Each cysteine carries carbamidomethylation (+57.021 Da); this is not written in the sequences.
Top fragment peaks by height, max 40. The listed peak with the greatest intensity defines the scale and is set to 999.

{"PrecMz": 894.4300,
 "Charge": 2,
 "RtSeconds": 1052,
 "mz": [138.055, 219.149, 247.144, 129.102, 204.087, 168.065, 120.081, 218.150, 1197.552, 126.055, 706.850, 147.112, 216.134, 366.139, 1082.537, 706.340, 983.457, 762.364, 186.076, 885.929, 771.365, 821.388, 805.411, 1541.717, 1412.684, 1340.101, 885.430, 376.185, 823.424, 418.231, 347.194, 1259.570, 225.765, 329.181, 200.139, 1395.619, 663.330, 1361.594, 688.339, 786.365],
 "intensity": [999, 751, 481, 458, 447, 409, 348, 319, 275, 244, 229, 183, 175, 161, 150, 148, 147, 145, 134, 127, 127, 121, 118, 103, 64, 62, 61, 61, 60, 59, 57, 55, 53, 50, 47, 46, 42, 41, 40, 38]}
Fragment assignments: 120.08: immonium F; 129.10: y1-H2O; 147.11: y1; 200.14: y2-H2O; 216.13: int SK; 218.15: y2; 219.15: a2; 247.14: b2; 329.18: y3-H2O; 347.19: y3; 376.19: b3; 418.23: y4; 663.33: y11++; 688.34: b6-H2O; 706.34: b6; 706.85: y12++; 762.36: y13-H2O++; 771.37: y13++; 805.41: b7; 821.39: b14++; 823.42: y7; 885.43: precursor-H2O++; 885.93: precursor-NH3++; 983.46: y8; 1082.54: y9; 1197.55: y10; 1412.68: y12; 1541.72: y13
Rank 1: FVESKDVCKNYAEAK [0.90]
Elemental formula: C78H122N20O26S
Error: -5.9 ppm
Explained intensity: 65%
Cleavages seen: 11 of 14
Observed mass: 1786.845 Da
Order not shown by the fragments: F1-V2, K9-Y11

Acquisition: The sample analysed here came from Homo sapiens. Conditions of this sample: material: urine; clinical group: healthy; extract: protein fraction (ultrafiltration retentate, digested); fraction: fraction 7-9; method: LC-MS/MS, Q Exactive. The fragments were produced by HCD.